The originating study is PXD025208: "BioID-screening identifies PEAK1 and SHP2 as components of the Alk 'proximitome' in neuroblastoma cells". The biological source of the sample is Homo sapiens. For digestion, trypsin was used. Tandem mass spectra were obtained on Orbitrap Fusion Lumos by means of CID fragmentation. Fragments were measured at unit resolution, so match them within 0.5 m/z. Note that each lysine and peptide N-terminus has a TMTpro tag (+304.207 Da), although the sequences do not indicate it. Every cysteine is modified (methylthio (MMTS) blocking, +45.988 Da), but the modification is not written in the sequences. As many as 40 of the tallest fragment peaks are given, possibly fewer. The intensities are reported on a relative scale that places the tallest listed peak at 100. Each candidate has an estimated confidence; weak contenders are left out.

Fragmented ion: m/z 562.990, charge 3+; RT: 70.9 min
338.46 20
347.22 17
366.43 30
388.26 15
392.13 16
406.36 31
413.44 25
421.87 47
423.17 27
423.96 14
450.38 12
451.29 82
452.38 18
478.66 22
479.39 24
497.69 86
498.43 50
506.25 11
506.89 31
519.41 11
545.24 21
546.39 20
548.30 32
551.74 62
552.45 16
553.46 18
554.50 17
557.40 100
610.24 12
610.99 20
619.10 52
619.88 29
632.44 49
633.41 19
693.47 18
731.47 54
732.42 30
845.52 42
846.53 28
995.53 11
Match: TLLVNCQNK - near certain, 99%
Matched intensity: 53%; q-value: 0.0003; Source protein: TBC1 domain family member 15 (TBC1D15, Q8TC07); Neutral mass: 1685.948 Da; Residues whose order the peaks leave open: Q7-N8
Fragment assignments: 451.29 y1 | 693.47 y3 | 347.22 y3++ | 421.87 y4++ | 478.66 y5++ | 406.36 b1 | 519.41 b2 | 632.44 b3 | 731.47 b4 | 366.43 b4++ | 845.52 b5 | 423.17 b5++ | 497.69 b6++ | 619.10 b8++ | 452.38 y1 iso1 | 633.41 b3 iso1 | 732.42 b4 iso1 | 846.53 b5 iso1